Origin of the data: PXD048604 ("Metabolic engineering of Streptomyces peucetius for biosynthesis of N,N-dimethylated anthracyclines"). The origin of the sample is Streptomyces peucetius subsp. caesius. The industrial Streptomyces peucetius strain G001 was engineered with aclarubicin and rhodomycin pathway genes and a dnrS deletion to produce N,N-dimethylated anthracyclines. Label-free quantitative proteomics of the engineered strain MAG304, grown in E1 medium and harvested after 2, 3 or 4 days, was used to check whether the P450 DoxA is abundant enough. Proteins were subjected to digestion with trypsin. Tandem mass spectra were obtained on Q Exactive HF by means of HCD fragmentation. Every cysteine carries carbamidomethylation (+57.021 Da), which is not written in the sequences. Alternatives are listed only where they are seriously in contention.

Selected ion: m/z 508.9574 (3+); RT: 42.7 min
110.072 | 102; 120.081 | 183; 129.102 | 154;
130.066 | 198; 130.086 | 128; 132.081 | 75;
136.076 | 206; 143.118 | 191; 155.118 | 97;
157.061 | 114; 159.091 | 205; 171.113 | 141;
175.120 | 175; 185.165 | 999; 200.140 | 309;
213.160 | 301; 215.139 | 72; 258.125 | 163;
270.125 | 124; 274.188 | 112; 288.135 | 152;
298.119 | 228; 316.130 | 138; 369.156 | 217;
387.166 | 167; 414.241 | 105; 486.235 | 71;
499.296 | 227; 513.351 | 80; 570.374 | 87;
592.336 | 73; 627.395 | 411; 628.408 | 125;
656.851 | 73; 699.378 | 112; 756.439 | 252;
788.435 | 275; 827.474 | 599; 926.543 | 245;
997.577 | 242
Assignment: LVEWAVAEGGPIRK
Probability correct: 99%
Could also be: none close
Modifications: none; Calculated mass: 1523.8460 Da; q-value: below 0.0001; Stretches of unproven order: L1-V2, P11-K14
Explained peaks:
| m/z | ion |
|---|---|
| 185.165 | a(2) |
| 827.474 | y(8) |
| 627.395 | y(6) |
| 200.140 | y(3)-NH3²⁺ |
| 213.160 | b(2) |
| 756.439 | y(7) |
| 926.543 | y(9) |
| 997.577 | y(10) |
| 298.119 | internal EW-H2O |
| 499.296 | y(10)²⁺ |
| 369.156 | internal EWA-H2O |
| 159.091 | imm W |
| 143.118 | internal AV-CO |
| 387.166 | internal EWA |
| 258.125 | internal WA |
| 129.102 | y(1)-H2O |
| 288.135 | internal EW-CO |
| 171.113 | internal AV |
| 316.130 | internal EW |
| 130.086 | y(1)-NH3 |
| 414.241 | y(8)²⁺ |
| 570.374 | y(5) |
| 513.351 | y(4) |
| 656.851 | y(12)²⁺ |
| 592.336 | y(11)²⁺ |
| 486.235 | internal VEWA |